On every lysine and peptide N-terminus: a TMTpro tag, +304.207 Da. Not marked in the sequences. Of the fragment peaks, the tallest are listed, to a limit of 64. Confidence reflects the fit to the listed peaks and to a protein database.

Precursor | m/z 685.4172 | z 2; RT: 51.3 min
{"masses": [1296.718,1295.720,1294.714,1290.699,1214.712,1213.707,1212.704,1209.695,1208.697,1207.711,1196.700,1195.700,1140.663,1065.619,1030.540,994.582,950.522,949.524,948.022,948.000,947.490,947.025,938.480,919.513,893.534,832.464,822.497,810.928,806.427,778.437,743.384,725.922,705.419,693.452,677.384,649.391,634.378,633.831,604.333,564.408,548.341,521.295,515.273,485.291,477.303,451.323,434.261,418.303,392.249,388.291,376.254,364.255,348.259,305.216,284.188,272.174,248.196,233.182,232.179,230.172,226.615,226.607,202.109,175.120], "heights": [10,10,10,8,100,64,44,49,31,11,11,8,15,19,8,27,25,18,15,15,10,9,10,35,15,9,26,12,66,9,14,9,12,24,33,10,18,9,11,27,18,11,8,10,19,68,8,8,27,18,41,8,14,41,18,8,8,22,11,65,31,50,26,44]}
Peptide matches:
1) ATAEELK (0.99)
Precursor mass error: +6.5 ppm
Share of listed intensity explained: 33%
Neutral mass: 1368.820 Da
Residues whose order the peaks leave open: none
Ion assignments: y1 451.32, y2 564.41, y3 693.45, y4 822.50, y5 893.53, y6 994.58, b1 376.25, b2 477.30, b3 548.34, b4 677.38, b5 806.43, b6 919.51, a1 348.26, a4 649.39, a5 778.44, cleaved tag 305.22

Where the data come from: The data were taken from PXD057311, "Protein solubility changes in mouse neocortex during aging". Sample origin: Mus musculus. Neocortex tissue fractions run on short gels, in-gel trypsin digestion, TMT 18-plex labelling, pooling, basic pH reverse phase fractionation, nano C18 LC-MS/MS (90 min gradient) in data-dependent HCD mode on an Orbitrap. The digestion used trypsin. Instrument: Orbitrap Exploris 480 (fragmentation by HCD).